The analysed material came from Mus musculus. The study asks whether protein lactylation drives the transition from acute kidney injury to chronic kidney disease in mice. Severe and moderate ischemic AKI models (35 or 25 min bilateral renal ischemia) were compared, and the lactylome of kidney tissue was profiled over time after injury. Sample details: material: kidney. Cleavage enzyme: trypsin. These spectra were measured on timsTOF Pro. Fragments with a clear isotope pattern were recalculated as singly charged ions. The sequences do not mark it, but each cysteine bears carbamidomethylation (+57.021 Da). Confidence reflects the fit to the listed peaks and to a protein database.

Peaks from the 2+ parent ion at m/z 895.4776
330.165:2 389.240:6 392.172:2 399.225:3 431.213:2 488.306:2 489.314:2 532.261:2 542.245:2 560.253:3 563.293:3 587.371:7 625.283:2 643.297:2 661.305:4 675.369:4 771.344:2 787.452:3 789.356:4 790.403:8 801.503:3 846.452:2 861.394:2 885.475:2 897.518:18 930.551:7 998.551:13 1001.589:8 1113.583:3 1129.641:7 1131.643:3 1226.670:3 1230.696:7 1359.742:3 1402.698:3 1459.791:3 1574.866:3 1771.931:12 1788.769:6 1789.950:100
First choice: SELTETQAEK[hydroxyisobutyryl]VVLEK
Confidence: good, 90%
Not ruled out: none
Modified residues: hydroxyisobutyrylation on K10 | Chemical formula: C77H132N18O30 | Mass error: +2.8 ppm | Share of listed intensity explained: 65% | Organism: Mus musculus | Residues the ladder does not order: S1-E2, L13-K15
Explained peaks:
* 389.240 = y3
* 488.306 = y4
* 587.371 = y5
* 801.503 = y6
* 930.551 = y7
* 1001.589 = y8
* 1129.641 = y9
* 1230.696 = y10
* 1359.742 = y11
* 787.452 = y13 2+
* 330.165 = b3
* 431.213 = b4
* 560.253 = b5
* 661.305 = b6
* 789.356 = b7
* 542.245 = b5-H2O
* 643.297 = b6-H2O
* 771.344 = b7-H2O
* 532.261 = a5
* 1789.950 = p